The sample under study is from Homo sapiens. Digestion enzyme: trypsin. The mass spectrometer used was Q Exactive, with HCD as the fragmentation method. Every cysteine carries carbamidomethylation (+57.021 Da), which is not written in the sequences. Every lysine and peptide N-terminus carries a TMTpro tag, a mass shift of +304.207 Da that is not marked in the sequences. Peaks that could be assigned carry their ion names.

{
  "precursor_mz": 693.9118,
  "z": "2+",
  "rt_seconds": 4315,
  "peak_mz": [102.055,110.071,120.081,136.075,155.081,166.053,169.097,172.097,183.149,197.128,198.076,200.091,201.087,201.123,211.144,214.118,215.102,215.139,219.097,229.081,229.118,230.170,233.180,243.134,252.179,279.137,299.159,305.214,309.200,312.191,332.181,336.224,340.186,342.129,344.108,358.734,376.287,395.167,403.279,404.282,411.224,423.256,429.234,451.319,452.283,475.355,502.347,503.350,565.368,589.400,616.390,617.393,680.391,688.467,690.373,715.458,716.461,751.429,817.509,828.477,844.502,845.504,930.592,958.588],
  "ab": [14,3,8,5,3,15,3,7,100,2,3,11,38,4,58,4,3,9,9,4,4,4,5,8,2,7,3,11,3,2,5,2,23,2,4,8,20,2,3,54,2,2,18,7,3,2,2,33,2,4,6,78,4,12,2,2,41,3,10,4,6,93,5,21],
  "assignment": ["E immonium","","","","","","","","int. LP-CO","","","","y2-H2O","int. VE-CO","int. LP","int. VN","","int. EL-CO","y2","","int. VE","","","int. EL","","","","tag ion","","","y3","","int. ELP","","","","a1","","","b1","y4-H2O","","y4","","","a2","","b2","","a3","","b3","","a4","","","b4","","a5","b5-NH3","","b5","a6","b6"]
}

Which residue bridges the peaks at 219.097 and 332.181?
The gap is 113.084, which matches leucine or isoleucine (L/I), residue mass 113.084.

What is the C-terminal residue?
Alanine [A].

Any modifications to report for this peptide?
Nope.

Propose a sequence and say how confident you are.
VVNVELPIEA - 99%

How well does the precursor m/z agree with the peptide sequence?
Using the theoretical m/z of 693.9118, one obtains an error of 0.0 ppm.